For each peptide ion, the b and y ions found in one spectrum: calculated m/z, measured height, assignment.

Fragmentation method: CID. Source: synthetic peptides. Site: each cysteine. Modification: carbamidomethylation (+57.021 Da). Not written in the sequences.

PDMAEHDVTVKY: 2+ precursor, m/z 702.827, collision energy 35
213.087	6	b2
310.176	39	y2
344.127	7	b3
398.650	3	b7++
409.245	8	y3
415.165	6	b4
431.227	1	y7++
448.184	3	b8++
495.748	2	y8++
498.708	7	b9++
510.292	16	y4
531.267	3	y9++
544.207	10	b5
548.242	5	b10++
596.787	64	y10++
609.361	18	y5
612.290	45	b11++
654.300	15	y11++
681.266	19	b6
724.388	10	y6
796.293	22	b7
861.446	23	y7
895.361	35	b8
990.489	14	y8
996.409	28	b9
1061.526	11	y9
1095.478	100	b10
1192.567	6	y10
1223.573	3	b11
1307.594	2	y11

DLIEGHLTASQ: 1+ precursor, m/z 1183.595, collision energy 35
519.277	2	y5
656.336	10	y6
665.325	56	b6
713.358	20	y7
778.409	100	b7
842.400	16	y8
879.457	58	b8
950.494	80	b9
955.484	10	y9
1037.526	62	b10
1068.568	21	y10

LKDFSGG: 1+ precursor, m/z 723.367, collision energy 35
220.093	7	y3
242.186	12	b2
357.213	81	b3
367.161	16	y4
482.188	20	y5
504.282	81	b4
591.314	100	b5
610.283	3	y6
648.335	45	b6

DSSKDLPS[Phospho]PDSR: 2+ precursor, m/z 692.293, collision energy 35
262.151	54	y2
418.193	6	b4
426.187	1	y7++
455.681	3	b8++
474.231	42	y4
504.208	2	b9++
533.220	22	b5
547.748	3	y9++
561.721	6	b10++
591.264	8	y10++
605.237	1	b11++
634.780	100	y11++
641.229	18	y5
646.304	70	b6
738.282	59	y6
743.357	3	b7
851.366	13	y7
910.355	2	b8
966.393	13	y8
1007.408	3	b9
1094.488	3	y9
1122.435	39	b10
1209.467	2	b11

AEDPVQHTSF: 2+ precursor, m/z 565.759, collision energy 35
166.086	8	y1
201.087	32	b2
253.118	11	y2
316.114	47	b3
354.166	3	y3
359.680	2	y6++
408.206	20	y7++
413.167	3	b4
439.704	5	b8++
465.719	71	y8++
483.220	74	b9++
491.225	28	y4
512.235	17	b5
530.241	7	y9++
619.283	18	y5
640.294	20	b6
718.352	5	y6
777.353	7	b7
815.405	100	y7
878.400	17	b8
930.432	85	y8
965.432	30	b9

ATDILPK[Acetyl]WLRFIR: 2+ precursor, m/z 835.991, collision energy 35
288.119	3	b3
401.203	2	b4
435.271	2	y3
514.287	1	b5
579.351	14	y8++
591.373	1	y4
635.893	5	y9++
692.393	100	b11++
704.457	1	y5
749.948	11	y11++
781.445	2	b7
800.472	2	y12++
890.536	2	y6
1060.641	1	y7
1080.609	1	b9
1157.694	8	y8
1236.710	2	b10
1496.862	10	b12

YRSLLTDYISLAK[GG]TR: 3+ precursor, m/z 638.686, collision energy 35
259.656	2	y3++
260.648	4	b4++
276.167	15	y2
295.174	2	y4++
320.172	1	b2
351.716	7	y5++
367.713	1	b6++
395.233	19	y6++
407.204	2	b3
425.227	7	b7++
451.775	7	y7++
506.759	36	b8++
518.305	58	y3
520.288	6	b4
533.306	9	y8++
563.301	26	b9++
589.342	100	y4
590.820	33	y9++
606.817	43	b10++
633.372	4	b5
663.359	10	b11++
697.886	3	y11++
698.877	15	b12++
702.426	28	y5
734.420	4	b6
789.458	94	y6
797.944	3	y13++
819.946	26	b13++
849.446	12	b7
870.470	17	b14++
875.994	5	y14++
902.542	12	y7
1012.510	26	b8
1065.605	1	y8
1125.594	15	b9
1212.626	6	b10
1325.710	3	b11
1396.747	1	b12

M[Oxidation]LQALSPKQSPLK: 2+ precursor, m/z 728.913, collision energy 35
261.127	4	b2
357.250	13	y3
389.185	17	b3
399.248	9	y7++
442.764	4	y8++
444.282	17	y4
460.222	22	b4
572.340	9	y5
573.307	17	b5
598.854	35	y11++
655.396	4	y12++
655.860	4	b12++
660.339	17	b6
700.435	9	y6
797.488	61	y7
884.520	100	y8
885.486	35	b8
997.604	39	y9
1013.545	4	b9
1068.641	39	y10
1100.577	9	b10
1196.700	13	y11
1197.630	4	b11
1310.714	9	b12

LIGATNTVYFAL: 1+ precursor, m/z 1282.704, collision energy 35
570.325	3	b6
612.339	3	y5
671.372	6	b7
713.387	2	y6
770.441	27	b8
827.430	4	y7
928.477	4	y8
933.504	26	b9
999.515	4	y9
1056.536	13	y10
1080.572	58	b10
1151.609	100	b11
1169.620	10	y11

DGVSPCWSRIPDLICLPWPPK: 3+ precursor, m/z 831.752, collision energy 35
244.166	4	y2
272.124	2	b3
341.218	18	y3
359.156	8	b4
449.236	4	y7++
523.230	8	b9++
527.298	2	y4
562.320	10	y9++
579.772	18	b10++
616.240	4	b6
619.834	4	y10++
624.350	12	y5
628.298	4	b11++
668.360	45	y11++
685.812	10	b12++
724.902	8	y12++
737.434	14	y6
742.354	71	b13++
798.896	39	b14++
802.319	12	b7
846.469	16	y14++
878.911	12	b15++
889.351	6	b8
897.465	27	y7
935.453	12	b16++
939.508	22	y15++
1010.549	10	y8
1019.524	10	y16++
1045.452	4	b9
1068.050	100	y17++
1077.019	27	b18++
1111.566	73	y18++
1123.633	10	y9
1125.545	43	b19++
1158.536	18	b10
1161.100	8	y19++
1174.072	4	b20++
1238.660	6	y10
1335.713	20	y11

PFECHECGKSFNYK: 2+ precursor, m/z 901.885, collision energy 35
310.176	9	y2
374.171	9	b3
424.219	13	y3
534.202	12	b4
566.758	1	y9++
571.287	17	y4
573.229	5	b9++
616.745	3	b10++
635.288	6	y10++
658.320	57	y5
671.261	30	b5
690.279	8	b11++
715.303	40	y11++
747.300	11	b12++
779.824	44	y12++
786.414	8	y6
800.303	54	b6
828.832	100	b13++
843.436	26	y7
853.359	36	y13++
960.334	30	b7
1003.467	50	y8
1017.355	17	b8
1132.509	40	y9
1145.450	60	b9
1232.482	6	b10
1269.568	32	y10
1379.551	20	b11
1429.599	19	y11
1493.594	15	b12
1558.641	6	y12
1656.657	2	b13

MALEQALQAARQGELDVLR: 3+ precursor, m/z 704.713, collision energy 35
203.085	4	b2
288.203	3	y2
316.169	12	b3
372.716	1	y6++
387.271	8	y3
445.212	10	b4
502.298	21	y4
543.307	47	y9++
573.270	10	b5
578.825	40	y10++
592.316	24	b11++
614.344	42	y11++
615.382	45	y5
644.307	13	b6
656.346	16	b12++
678.373	49	y12++
684.856	14	b13++
734.915	60	y13++
744.425	17	y6
749.378	32	b14++
757.391	11	b7
770.434	57	y14++
801.446	17	y7
805.920	11	b15++
834.463	100	y15++
863.433	11	b16++
885.450	11	b8
898.984	99	y16++
912.967	6	b17++
929.505	23	y8
955.526	97	y17++
956.487	49	b9
969.509	5	b18++
991.045	41	y18++
1027.524	14	b10
1183.625	5	b11

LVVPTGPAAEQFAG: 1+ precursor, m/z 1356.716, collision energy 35
735.440	2	b8
790.373	4	y8
806.477	4	b9
847.394	9	y9
935.520	7	b10
1045.495	100	y11
1063.578	8	b11
1144.563	26	y12
1210.647	20	b12
1281.684	25	b13